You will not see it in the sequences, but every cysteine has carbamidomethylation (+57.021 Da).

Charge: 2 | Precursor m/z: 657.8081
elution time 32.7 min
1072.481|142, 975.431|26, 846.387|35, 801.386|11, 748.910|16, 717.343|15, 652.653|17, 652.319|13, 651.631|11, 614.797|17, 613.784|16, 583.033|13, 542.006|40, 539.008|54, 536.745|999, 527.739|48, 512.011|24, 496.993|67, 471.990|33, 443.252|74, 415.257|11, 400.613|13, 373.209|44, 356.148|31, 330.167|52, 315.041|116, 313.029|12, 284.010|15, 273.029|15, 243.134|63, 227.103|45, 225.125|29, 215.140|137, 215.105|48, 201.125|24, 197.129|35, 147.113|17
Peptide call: ELPEEENTPEK
Estimated probability: 0.99
Close rivals: none in contention
Modifications: none | Bond coverage: 6 of 10 | From protein: Neuronal calcium sensor 1 (NCS1, P62166) | Position in protein: 137-147 | Organism: Homo sapiens | Neutral mass: 1313.602 Da | Residues the ladder does not order: E1-L2, E6-T8, P9-E10
Ions assigned: 147.11 y1, 215.14 a2, 225.13 b2-H2O, 227.10 int. PE, 243.13 b2, 356.15 int. PEE, 373.21 y3, 527.74 y9-H2O++, 536.75 y9++, 717.34 y6, 846.39 y7, 975.43 y8, 1072.48 y9

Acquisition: In terms of species, the sample is from Homo sapiens. The method of fragmentation was HCD.